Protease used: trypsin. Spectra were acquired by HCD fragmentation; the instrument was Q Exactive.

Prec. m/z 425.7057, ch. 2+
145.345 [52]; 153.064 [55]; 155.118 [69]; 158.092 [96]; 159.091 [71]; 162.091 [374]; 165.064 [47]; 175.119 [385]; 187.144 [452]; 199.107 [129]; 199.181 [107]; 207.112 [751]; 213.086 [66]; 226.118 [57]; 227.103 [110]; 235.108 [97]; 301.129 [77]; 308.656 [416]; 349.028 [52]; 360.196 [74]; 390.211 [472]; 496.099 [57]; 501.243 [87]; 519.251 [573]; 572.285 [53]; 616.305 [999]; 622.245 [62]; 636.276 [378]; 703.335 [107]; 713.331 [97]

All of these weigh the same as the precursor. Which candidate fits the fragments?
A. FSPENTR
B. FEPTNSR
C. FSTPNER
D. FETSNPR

The answer is A. Match counts for b and y ions: 7 for A, 2 for B, 5 for C and 2 for D.

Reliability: 0.99
Peaks accounted for:
175.119	y1
390.211	y3
519.251	y4
616.305	y5
308.656	y5++
703.335	y6
235.108	b2
158.092	y1-NH3
501.243	y4-H2O
207.112	a2
199.107	PE-CO internal
227.103	PE internal